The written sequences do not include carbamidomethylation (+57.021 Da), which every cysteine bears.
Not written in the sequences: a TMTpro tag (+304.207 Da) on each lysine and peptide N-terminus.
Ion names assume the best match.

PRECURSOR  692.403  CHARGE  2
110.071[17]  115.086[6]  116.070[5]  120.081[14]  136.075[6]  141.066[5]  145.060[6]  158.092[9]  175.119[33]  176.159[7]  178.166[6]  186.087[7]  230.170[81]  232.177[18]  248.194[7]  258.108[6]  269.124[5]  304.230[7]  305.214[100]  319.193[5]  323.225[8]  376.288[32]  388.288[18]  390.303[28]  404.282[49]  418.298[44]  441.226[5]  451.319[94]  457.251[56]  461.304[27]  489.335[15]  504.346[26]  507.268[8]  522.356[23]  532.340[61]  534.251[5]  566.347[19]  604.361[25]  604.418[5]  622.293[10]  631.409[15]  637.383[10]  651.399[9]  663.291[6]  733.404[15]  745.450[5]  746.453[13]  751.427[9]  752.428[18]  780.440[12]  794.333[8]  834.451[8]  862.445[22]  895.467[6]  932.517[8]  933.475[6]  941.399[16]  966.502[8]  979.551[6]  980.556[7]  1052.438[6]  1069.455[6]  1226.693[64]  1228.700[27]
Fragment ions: 305.214: intact tag; 390.303: a1; 418.298: b1; 451.319: y1; 489.335: b2; 504.346: y2-H2O; 522.356: y2; 604.361: b3; 651.399: y3; 733.404: b4; 780.440: y4; 834.451: a5; 862.445: b5; 895.467: y5; 933.475: b6; 966.502: y6
Peptide candidates:
  IADEEAK (confidence 99%)
Modified residues: only the fixed ones; Molecular formula: C48[13C]14H104N10[15N]4O20; Theoretical neutral mass: 1382.7902 Da; Intensity explained: 36%; Bonds covered: 6 of 6; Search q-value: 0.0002; Protein match: WD repeat-containing protein 35 (Wdr35, Q8BND3); Protein positions: 953-959; Taxon: Mus musculus; Measured neutral mass: 1382.791 Da
Likely interfering peptide: VGAVNADK (2+), giving 461.304: b2; 532.340: b3; 566.347: y2; 631.409: b4; 637.383: y3; 745.450: b5; 751.427: y4

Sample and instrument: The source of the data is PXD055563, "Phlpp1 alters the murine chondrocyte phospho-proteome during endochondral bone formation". Sampled organism(s): Mus musculus. Conditions of this sample: material: chondrocytes; extract: total protein (unenriched); fraction: 07. Enzyme used for proteolysis: trypsin. Which instrument? Orbitrap Fusion Lumos.